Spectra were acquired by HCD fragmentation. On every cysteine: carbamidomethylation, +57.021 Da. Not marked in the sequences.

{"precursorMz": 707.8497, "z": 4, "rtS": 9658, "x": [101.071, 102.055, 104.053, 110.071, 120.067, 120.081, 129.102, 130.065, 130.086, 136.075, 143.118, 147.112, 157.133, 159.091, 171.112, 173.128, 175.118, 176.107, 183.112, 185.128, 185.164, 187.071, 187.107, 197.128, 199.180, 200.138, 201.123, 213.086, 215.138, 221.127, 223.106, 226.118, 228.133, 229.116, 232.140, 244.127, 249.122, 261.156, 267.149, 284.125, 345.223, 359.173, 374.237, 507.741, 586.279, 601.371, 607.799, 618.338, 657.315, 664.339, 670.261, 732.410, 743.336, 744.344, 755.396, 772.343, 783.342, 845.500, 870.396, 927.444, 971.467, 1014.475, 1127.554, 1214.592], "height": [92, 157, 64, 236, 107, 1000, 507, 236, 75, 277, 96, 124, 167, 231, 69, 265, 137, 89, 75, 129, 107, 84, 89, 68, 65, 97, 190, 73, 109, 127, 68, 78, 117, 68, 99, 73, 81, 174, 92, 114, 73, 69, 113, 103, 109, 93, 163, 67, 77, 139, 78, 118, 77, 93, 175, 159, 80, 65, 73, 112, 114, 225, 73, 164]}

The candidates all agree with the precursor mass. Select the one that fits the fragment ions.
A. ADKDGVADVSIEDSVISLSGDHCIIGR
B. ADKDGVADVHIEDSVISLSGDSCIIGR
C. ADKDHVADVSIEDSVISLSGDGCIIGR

Answer: A, ADKDGVADVSIEDSVISLSGDHCIIGR.

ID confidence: 99%
Ion assignments: 110.07 = imm H, 1014.48 = y9, 755.40 = y6, 1214.59 = y11, 607.80 = y11^2, 772.34 = b8, 102.06 = imm E, 664.34 = y12^2, 175.12 = y1, 228.13 = internal-GVA, 971.47 = b20-17^2, 927.44 = y8, 586.28 = b6, 507.74 = y9^2, 232.14 = y2, 744.34 = a8, 187.07 = b2, 657.32 = b7, 345.22 = y3, 1127.55 = y10, 618.34 = y5